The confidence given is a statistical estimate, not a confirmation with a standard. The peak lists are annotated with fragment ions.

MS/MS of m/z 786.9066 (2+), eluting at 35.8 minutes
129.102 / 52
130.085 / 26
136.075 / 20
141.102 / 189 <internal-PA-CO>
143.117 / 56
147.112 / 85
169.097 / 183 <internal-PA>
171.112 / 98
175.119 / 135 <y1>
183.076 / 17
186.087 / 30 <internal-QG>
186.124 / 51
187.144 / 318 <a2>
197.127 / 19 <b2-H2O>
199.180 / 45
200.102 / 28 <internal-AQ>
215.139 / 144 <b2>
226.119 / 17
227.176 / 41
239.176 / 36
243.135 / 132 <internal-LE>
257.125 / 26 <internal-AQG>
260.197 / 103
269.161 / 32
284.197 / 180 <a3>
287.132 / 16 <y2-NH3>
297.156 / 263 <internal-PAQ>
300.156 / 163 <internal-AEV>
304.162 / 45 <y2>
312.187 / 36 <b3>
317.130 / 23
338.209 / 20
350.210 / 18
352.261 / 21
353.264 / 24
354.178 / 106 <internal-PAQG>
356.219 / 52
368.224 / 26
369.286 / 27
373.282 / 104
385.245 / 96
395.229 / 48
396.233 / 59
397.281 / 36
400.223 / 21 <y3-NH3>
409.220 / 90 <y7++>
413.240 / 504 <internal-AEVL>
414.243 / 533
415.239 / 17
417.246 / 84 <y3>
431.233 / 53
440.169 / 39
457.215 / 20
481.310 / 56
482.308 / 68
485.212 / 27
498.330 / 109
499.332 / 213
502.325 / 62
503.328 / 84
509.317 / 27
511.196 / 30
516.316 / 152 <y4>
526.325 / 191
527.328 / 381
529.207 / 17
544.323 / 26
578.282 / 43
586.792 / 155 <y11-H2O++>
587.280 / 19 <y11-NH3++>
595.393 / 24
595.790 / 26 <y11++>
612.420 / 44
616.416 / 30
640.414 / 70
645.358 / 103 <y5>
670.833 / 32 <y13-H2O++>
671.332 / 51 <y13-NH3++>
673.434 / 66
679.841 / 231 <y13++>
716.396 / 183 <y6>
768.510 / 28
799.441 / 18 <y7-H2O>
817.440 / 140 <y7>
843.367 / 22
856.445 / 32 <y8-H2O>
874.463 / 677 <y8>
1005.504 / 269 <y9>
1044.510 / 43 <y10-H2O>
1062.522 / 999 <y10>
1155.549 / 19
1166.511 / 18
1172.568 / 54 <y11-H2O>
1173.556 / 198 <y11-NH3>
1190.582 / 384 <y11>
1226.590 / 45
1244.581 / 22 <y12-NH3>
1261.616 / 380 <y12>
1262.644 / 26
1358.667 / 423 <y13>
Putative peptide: TLPAQGMGTAEVLER
Estimated confidence: 99%
PTMs: none
Chemical formula: C66H113N19O23S
Precursor mass error: +0.6 ppm
Bonds covered: 13 of 14
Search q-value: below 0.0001
From protein: Sphingosine-1-phosphate lyase 1 (Sgpl1, Q8R0X7)
Residues: 115-129
Organism: Mus musculus
Measured neutral mass: 1571.799 Da
Residues the ladder does not order: T1-L2

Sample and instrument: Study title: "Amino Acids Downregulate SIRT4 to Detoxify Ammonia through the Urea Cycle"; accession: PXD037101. Derived from Mus musculus. The study asks how amino acids regulate ammonia removal and shows that SIRT4 removes lysine carbamylation from ornithine transcarbamylase (OTC K307) to inactivate it. These two runs are carbamyl-lysine-enriched peptide analyses of mouse liver, used to screen for carbamylated proteins. Recorded for this sample: material: liver; extract: carbamyl-lysine peptide immunoenrichment. The digest was prepared with trypsin. MS instrument: Orbitrap Fusion Lumos | fragmentation: HCD.